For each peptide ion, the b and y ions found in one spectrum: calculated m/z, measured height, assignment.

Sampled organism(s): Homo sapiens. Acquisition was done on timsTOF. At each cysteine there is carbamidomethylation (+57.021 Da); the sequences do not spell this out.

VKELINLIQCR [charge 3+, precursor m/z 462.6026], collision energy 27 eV
335.150/2964 [y2] 349.216/3938 [b6 2+] 463.208/10000 [y3] 470.297/6816 [b4] 576.292/2124 [y4]
583.381/2876 [b5] 689.376/2700 [y5] 697.424/1770 [b6] 803.419/4470 [y6] 810.508/4558 [b7]
916.503/1549 [y7] 1029.587/1681 [y8]

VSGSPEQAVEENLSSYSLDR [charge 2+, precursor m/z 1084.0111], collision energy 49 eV
290.146/6479 [y2] 490.262/10000 [y4] 557.257/833 [b6] 653.325/7314 [y5] 685.315/5464 [b7]
740.357/4167 [y6] 756.352/5557 [b8] 827.389/4075 [y7] 855.421/9722 [b9] 1054.516/3889 [y9]
1113.506/5835 [b11] 1183.559/5278 [y10] 1312.602/2964 [y11] 1340.633/1945 [b13] 1411.670/7407 [y12]
1482.707/5093 [y13]

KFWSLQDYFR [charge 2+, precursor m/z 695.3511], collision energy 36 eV
462.250/2157 [b3] 485.251/10000 [y3] 549.282/6470 [b4] 600.278/4119 [y4] 728.336/4412 [y5]
790.425/7842 [b6] 928.452/4707 [y7] 1068.515/3530 [b8] 1114.532/1863 [y8] 1261.600/5981 [y9]

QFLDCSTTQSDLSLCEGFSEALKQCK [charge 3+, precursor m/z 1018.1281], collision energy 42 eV
276.134/3984 [b2] 389.218/6099 [b3] 563.297/10000 [y4] 584.295/6831 [y10 2+] 664.276/4229 [b5]
747.418/4553 [y6] 828.890/6016 [y14 2+] 1081.462/4390 [b9] 1101.014/4146 [y19 2+] 1195.054/6343 [y21 2+]
1332.583/5854 [y23 2+]